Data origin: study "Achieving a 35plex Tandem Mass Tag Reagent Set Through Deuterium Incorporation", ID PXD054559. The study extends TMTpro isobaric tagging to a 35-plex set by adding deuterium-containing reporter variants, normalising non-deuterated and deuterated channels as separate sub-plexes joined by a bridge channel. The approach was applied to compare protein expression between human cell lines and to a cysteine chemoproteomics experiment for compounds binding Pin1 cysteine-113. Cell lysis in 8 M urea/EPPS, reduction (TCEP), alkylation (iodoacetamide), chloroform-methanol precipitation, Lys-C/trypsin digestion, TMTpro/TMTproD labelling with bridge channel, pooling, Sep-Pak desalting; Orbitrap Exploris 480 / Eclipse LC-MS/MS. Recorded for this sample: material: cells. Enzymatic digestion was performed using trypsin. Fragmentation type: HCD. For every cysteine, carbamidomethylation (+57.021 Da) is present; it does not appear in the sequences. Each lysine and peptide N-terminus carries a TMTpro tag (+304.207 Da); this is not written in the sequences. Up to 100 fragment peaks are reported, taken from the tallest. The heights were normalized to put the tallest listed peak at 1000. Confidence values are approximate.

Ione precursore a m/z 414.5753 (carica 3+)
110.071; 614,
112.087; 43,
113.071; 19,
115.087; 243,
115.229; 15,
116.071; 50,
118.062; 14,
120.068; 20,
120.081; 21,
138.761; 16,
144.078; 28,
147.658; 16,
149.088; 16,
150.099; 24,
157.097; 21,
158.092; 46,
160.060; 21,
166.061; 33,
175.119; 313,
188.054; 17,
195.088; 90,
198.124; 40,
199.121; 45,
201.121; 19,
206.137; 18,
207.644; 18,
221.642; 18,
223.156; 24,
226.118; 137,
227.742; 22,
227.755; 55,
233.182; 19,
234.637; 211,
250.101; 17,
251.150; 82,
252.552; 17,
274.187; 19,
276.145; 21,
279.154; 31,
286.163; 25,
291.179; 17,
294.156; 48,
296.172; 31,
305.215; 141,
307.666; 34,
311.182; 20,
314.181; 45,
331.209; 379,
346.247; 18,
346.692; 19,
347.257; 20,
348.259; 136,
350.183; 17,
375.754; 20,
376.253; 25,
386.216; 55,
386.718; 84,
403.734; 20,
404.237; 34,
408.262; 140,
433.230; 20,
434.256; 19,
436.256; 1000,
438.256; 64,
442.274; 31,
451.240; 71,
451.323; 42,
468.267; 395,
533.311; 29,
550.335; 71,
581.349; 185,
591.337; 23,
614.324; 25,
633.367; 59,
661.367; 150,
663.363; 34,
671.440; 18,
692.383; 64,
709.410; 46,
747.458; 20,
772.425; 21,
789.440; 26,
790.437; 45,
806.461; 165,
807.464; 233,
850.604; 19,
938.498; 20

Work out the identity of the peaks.
175.12  y1 +R
274.19  y2 +V
331.21  y3 +G
468.27  y4 +H
234.64  y4(2+)
581.35  y5 +L
291.18  y5(2+)
709.41  y6 +Q
806.46  y7 +P
403.73  y7(2+)
436.26  b1 +M
533.31  b2 +P
661.37  b3 +Q
158.09  y1-NH3
314.18  y3-NH3
451.24  y4-NH3
692.38  y6-NH3
346.69  y6-NH3(2+)
789.44  y7-NH3
408.26  a1
633.37  a3
157.10  int. GV
195.09  int. HG
198.12  int. PQ-CO
223.16  int. LH-CO
226.12  int. PQ
251.15  int. LH
294.16  int. HGV
110.07  H immonium
112.09  R-NH3 immonium
305.22  intact tag

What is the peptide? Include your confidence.
MPQLHGVR 99%